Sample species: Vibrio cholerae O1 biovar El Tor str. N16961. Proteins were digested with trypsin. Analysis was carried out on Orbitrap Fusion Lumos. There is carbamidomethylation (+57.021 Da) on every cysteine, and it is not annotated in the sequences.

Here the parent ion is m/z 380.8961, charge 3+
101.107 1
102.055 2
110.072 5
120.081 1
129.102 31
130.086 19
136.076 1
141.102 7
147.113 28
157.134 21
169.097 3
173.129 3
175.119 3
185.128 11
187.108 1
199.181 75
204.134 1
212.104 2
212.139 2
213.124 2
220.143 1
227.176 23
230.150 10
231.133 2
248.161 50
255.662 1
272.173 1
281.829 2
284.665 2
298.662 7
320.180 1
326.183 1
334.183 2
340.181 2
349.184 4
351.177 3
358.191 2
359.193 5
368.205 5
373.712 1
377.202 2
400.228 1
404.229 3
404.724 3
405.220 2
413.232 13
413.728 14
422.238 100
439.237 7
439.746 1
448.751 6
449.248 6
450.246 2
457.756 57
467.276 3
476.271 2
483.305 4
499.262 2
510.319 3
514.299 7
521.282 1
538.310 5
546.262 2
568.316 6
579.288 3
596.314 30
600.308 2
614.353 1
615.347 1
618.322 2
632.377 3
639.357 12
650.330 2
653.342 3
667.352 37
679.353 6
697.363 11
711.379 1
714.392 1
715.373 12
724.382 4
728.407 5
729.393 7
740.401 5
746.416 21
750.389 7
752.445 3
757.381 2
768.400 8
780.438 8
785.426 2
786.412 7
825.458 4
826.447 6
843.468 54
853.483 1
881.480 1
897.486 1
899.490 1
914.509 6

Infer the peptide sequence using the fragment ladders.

Precursor neutral mass is 1139.666 Da (m/z 380.8961, charge state 3+).

y series, C-terminal end first, starting from the mass of water plus a proton (19.018):
y1 147.113: +128.095 = K
y2 248.161: +101.048 = T
y3 377.202: +129.041 = E
y4 476.271: +99.069 = V
y5 632.377: +156.106 = R
y6 746.416: +114.039 = N
y7 843.468: +97.052 = P
y8 914.509: +71.041 = A
End of the y ladder to MH+: 226.16 = a gap consistent with L/I + L/I

Putting the steps together: (226.16 Da)APNRVETK. This is not a full sequence.

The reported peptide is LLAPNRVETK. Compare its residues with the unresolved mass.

LL weighs 226.168, for the gap of 226.16.
Its calculated mass is 1139.666 Da, and the precursor gives 1139.666.

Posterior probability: 0.99
Matched peaks: K immonium 101.107; E immonium 102.055; y1-H2O 129.102; y1-NH3 130.086; internal AP-CO 141.102; y1 147.113; internal LA-CO 157.134; internal AP 169.097; internal LA 185.128; a2 199.181; internal PN 212.104; b2 227.176; y2-H2O 230.150; y2-NH3 231.133; y2 248.161; y7^3+ 281.829; y3-H2O 359.193; internal PNR 368.205; y6^2+ 373.712; y3 377.202; y7-H2O^2+ 413.232; y7-NH3^2+ 413.728; y7^2+ 422.238; y8-H2O^2+ 448.751; y8-NH3^2+ 449.248; y8^2+ 457.756; internal PNRV 467.276; y4 476.271; internal NRVE 499.262; y9^2+ 514.299; internal PNRVE 596.314; y5-NH3 615.347; y5 632.377; internal PNRVET 697.363; y6-H2O 728.407; y6-NH3 729.393; y6 746.416; y7-H2O 825.458; y7-NH3 826.447; y7 843.468; y8-NH3 897.486; y8 914.509